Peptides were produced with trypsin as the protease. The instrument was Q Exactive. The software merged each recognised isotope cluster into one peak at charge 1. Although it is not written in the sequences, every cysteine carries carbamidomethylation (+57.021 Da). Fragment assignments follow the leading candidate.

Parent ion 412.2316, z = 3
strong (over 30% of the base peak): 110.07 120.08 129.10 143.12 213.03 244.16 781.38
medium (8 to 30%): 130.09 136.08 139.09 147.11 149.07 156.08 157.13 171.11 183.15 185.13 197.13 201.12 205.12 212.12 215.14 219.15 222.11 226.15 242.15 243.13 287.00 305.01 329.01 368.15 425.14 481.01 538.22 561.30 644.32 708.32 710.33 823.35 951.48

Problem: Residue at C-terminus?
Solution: Lysine (K)

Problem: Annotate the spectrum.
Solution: imm. H (110.07) | y1-H2O (129.10) | y1-NH3 (130.09) | a2 (143.12) | y1 (147.11) | b2 (171.11) | y2-H2O (226.15) | int AIG (242.15) | y2 (244.16) | int HGDD (425.14) | y6 (644.32) | y7 (781.38) | y9 (951.48)

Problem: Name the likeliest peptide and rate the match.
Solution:
1) VAIGIHGDDIPK (confident)

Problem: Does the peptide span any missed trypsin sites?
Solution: No missed cleavages.

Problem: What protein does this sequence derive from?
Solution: Ribonucleoside-diphosphate reductase (DASC09_063930, A0AAV5QWH6, Saccharomycopsis crataegensis), residues 174 to 185.

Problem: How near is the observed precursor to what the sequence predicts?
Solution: That is an error of +1.0 ppm, since the calculated m/z is 412.2312.